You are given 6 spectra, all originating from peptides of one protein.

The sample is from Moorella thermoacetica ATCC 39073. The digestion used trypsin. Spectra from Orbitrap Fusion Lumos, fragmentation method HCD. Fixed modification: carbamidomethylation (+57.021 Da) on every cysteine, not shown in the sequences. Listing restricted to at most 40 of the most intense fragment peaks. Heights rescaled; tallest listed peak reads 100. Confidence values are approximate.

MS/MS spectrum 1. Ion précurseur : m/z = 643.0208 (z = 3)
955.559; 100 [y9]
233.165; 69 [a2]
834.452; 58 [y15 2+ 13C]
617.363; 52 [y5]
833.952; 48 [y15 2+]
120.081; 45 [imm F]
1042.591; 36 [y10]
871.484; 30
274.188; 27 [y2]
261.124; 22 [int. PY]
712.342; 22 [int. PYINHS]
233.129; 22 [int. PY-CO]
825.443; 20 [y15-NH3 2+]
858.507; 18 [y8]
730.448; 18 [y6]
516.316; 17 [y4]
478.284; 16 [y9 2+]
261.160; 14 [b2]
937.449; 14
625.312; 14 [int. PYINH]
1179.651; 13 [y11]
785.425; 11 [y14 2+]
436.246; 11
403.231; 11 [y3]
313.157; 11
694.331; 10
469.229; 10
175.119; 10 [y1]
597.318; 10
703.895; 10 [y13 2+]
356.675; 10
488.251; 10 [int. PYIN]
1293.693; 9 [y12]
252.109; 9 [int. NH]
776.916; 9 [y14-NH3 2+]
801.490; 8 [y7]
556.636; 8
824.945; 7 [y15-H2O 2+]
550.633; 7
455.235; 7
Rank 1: LFPYINHSPGAITLEVR (0.99)

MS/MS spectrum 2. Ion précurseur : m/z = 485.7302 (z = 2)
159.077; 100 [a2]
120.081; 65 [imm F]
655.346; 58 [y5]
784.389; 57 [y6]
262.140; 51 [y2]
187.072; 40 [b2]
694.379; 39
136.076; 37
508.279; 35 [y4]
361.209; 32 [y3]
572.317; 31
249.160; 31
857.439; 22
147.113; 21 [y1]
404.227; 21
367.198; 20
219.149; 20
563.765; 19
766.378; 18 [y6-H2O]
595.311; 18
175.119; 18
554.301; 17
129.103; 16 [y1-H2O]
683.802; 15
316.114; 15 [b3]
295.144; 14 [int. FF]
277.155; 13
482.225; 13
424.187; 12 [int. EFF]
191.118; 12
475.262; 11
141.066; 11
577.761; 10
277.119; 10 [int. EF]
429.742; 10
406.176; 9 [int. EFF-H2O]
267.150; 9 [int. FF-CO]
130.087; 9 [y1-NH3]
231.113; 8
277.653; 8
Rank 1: DAEFFVDK (0.99)
Probable second peptide in the scan: IYVLDYGK/2 at m/z 485.77, with 277.155 = b2, 367.198 = y3, 482.225 = y4, 595.311 = y5, 694.379 = y6, 857.439 = y7

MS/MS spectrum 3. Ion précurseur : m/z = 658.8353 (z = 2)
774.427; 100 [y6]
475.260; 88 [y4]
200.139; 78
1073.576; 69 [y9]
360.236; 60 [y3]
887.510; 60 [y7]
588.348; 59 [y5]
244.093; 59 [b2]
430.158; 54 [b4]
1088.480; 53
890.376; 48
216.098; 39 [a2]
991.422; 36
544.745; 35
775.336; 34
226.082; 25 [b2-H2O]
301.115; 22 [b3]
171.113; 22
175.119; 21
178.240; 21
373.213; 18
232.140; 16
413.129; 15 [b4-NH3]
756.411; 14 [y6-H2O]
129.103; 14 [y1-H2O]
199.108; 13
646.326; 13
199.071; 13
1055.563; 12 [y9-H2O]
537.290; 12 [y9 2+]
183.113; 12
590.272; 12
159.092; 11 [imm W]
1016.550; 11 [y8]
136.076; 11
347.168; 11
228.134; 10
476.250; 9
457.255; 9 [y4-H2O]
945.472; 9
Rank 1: NEGEIWLDGRK (0.99)

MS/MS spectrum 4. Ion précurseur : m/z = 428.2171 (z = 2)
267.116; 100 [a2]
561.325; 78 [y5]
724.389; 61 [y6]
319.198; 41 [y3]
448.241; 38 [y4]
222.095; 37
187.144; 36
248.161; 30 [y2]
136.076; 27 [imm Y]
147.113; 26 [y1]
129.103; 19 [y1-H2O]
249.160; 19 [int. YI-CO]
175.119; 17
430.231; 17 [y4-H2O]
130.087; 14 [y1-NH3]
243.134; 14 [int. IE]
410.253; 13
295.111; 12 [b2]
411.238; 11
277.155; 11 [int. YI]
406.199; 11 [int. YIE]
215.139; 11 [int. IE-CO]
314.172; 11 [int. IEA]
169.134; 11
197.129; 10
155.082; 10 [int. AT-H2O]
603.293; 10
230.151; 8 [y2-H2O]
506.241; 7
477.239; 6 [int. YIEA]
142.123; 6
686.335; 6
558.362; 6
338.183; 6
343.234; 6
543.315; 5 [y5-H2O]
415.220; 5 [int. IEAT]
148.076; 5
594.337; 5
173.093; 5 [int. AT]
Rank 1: MYIEATK (0.99)

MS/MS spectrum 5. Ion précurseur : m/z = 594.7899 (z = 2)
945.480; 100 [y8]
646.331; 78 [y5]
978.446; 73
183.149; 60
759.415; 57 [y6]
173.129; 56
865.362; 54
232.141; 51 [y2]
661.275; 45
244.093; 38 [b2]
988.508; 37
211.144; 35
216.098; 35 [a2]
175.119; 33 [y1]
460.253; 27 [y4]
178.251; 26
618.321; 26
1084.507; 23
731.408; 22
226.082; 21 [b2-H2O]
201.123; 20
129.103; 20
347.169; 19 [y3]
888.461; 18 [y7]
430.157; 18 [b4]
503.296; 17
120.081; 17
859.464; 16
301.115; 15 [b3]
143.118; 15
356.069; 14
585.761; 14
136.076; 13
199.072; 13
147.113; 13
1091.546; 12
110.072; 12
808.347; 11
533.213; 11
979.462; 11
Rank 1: NEGEIWLDGR (0.90)

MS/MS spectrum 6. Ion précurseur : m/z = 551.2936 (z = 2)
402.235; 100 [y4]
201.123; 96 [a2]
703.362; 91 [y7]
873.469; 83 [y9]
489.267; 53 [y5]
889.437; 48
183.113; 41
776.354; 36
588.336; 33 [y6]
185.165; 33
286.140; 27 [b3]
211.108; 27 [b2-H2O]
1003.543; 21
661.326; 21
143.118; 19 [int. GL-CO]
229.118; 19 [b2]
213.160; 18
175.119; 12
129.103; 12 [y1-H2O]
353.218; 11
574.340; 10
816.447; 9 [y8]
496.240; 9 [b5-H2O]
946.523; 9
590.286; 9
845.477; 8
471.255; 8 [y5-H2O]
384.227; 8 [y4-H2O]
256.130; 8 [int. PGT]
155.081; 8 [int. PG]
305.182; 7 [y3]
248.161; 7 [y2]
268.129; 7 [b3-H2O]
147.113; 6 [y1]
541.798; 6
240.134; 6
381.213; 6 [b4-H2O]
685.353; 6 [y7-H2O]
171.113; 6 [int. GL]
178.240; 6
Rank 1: EVGLDVSPGTK (0.99)

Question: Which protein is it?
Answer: Xylose import ATP-binding protein XylG (xylG, Q2RGX2).

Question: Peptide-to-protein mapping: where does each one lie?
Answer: MYIEATK (120-126), EVGLDVSPGTK (130-140), LFPYINHSPGAITLEVR (247-263), NEGEIWLDGR (316-325), NEGEIWLDGRK (316-326), DAEFFVDK (383-390).

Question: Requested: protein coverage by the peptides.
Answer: 54 out of 504 residues (11%).